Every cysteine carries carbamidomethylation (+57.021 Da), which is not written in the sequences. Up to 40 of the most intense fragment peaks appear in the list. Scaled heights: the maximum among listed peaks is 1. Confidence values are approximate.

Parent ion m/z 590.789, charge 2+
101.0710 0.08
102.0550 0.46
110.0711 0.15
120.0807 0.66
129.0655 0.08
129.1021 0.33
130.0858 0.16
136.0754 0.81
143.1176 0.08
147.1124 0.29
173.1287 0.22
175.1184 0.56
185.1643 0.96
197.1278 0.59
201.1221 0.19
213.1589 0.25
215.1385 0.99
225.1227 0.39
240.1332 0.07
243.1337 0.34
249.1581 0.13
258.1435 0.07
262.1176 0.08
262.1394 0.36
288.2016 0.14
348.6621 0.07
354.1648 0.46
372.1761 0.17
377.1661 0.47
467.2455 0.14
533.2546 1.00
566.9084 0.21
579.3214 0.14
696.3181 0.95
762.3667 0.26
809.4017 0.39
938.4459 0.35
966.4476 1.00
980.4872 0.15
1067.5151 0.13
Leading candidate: ELELYGVDDK 0.99
From protein: Tubulin-folding cofactor B (TBCB, Q99426)
Position in protein: 53-62
Protein's organism: Homo sapiens
Observed mass: 1179.563 Da
Residues whose order the peaks leave open: E1-L2, G6-V7
Peak annotations:
ion	m/z
a1+	102.0550
y1-H2O+	129.1021
y1-NH3+	130.0858
immonium Y	136.0754
y1+	147.1124
a2+	215.1385
b2-H2O+	225.1227
b2+	243.1337
y2+	262.1394
y6++	348.6621
b3-H2O+	354.1648
b3+	372.1761
y3+	377.1661
b4-H2O+	467.2455
y5+	533.2546
y6+	696.3181
y7+	809.4017
y8+	938.4459

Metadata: The sample originates from Homo sapiens. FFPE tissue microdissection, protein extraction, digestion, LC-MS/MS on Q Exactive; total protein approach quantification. Conditions of this sample: material: colorectal tissue, microdissected cells (FFPE); clinical group: cancer. Frag. method: HCD.